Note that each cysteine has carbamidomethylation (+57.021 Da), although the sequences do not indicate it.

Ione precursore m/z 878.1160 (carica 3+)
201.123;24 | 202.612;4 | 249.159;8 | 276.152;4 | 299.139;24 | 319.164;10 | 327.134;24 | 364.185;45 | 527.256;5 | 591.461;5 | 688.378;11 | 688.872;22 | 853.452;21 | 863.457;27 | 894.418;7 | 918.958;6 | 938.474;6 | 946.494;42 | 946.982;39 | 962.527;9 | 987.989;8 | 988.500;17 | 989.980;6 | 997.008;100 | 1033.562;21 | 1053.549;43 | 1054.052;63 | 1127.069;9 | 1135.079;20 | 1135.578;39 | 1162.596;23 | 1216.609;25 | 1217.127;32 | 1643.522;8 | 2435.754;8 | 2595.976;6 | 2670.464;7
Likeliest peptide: SIYYITGESKDQVANSAFVERVR (90%)
Modified residues: none; Chemical formula: C116H182N32O38; Monoisotopic mass: 2631.3293 Da; Mass error: -1.2 ppm; Matched intensity: 66%; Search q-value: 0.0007; Order taken from the database: S1-I2, G7-E8, S9-D11, Q12-F18, V19-R23
Peak annotations: 201.123 (b2) | 299.139 (YY-CO internal) | 327.134 (YY internal) | 364.185 (b3) | 527.256 (b4) | 688.378 (y12^2) | 853.452 (y15^2) | 946.494 (y17^2) | 987.989 (b18^2) | 988.500 (y18-NH3^2) | 997.008 (y18^2) | 1053.549 (y19^2) | 1054.052 (y19^2+i) | 1135.079 (y20^2) | 1135.578 (y20^2+i) | 1216.609 (y21^2)

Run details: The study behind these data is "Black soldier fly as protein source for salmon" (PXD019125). The sample was obtained from Salmo salar. The study tested how diets with graded levels of black soldier fly larvae meal or paste, replacing part of the protein of a fishmeal and plant protein control diet, affect gut health, immune response and the skin mucus proteome of pre-smolt Atlantic salmon. Seven diets (two controls, three larvae meal levels, two larvae paste levels) were fed to triplicate tanks for seven weeks, and skin mucus from three fish per diet was analysed by label-free proteomics. Skin mucus soluble protein (20 µg in PBS, pH 8 with ammonium bicarbonate) digested with trypsin overnight; nanoLC (Ultimate 3000) coupled to Q Exactive LC-MS/MS; MaxQuant label-free (MaxLFQ) quantification against salmon proteome. The sample: material: skin mucus; time: 7 weeks of feeding. Digestion protease: trypsin. Which instrument and fragmentation? Q Exactive and HCD.